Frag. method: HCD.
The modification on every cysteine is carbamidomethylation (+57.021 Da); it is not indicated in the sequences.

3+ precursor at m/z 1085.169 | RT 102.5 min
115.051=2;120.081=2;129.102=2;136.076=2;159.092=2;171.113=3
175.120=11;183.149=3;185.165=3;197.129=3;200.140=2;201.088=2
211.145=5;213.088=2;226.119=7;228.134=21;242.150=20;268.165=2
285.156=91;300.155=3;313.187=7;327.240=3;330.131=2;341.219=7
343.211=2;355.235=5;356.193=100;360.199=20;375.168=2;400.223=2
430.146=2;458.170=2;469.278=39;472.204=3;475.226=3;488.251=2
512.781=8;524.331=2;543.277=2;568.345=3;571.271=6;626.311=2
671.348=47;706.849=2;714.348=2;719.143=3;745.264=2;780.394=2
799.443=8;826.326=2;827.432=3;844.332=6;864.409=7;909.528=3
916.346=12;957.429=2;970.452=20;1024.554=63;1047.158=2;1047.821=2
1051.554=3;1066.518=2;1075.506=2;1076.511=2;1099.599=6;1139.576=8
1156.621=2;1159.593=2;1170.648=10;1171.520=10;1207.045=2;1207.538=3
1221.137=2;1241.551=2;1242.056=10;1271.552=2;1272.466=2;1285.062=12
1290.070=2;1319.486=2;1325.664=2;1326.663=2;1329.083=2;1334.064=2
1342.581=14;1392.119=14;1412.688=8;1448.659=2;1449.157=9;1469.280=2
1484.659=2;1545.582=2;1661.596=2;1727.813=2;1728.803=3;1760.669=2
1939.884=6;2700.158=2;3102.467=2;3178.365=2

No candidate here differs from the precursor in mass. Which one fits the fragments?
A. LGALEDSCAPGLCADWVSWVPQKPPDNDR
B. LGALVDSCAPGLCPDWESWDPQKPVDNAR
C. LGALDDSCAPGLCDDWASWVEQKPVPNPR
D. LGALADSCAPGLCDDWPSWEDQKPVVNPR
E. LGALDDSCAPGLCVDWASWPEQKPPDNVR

Selected: B, LGALVDSCAPGLCPDWESWDPQKPVDNAR. b and y ions matched in the spectrum: 5 for A, 19 for B, 4 for C, 5 for D and 4 for E.

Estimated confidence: very strong, 99%
Assignments:
mz,ion
175.120,y1
360.199,y3
475.226,y4
671.348,y6
799.443,y7
400.223,y7^2+
1024.554,y9
512.781,y9^2+
1139.576,y10
1325.664,y11
1412.688,y12
706.849,y12^2+
1727.813,y14
864.409,y14^2+
1939.884,y16
970.452,y16^2+
171.113,b2
242.150,b3
355.235,b4
327.240,a4
226.119,internal APG
268.165,internal PGL
341.219,internal GALV
159.092,W immonium
1326.663,y11 isotope
1728.803,y14 isotope